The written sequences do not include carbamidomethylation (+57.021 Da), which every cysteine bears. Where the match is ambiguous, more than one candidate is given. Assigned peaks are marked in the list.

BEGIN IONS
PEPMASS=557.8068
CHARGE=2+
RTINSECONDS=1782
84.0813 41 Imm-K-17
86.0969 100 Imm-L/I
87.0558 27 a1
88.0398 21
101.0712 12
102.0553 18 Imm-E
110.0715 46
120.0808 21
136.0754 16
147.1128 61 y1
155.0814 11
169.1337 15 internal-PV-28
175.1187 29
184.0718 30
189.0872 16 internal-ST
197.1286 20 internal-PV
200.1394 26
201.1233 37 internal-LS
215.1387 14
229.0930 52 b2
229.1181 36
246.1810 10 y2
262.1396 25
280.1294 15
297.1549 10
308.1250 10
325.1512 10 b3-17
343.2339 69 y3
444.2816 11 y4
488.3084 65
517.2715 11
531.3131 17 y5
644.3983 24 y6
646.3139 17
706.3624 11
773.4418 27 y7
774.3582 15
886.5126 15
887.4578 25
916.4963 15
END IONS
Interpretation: NNLELSTPVK
Certainty: 99%
Modifications: none
Molecular formula: C48H83N13O17
Backbone bonds with an ion: 8 of 9
Order not shown by the fragments: none

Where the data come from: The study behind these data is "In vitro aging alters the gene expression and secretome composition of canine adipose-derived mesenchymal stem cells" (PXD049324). Species of origin: Canis lupus familiaris. Recorded for this sample: strain: adipose-derived mesenchymal stem cells; material: secretome (conditioned culture medium); health: healthy donor; medium: serum-free DMEM low glucose, 48 h; extract: TCA/deoxycholate protein precipitation, trypsin digest. Proteolytic enzyme: trypsin. The instrument was Q Exactive Plus.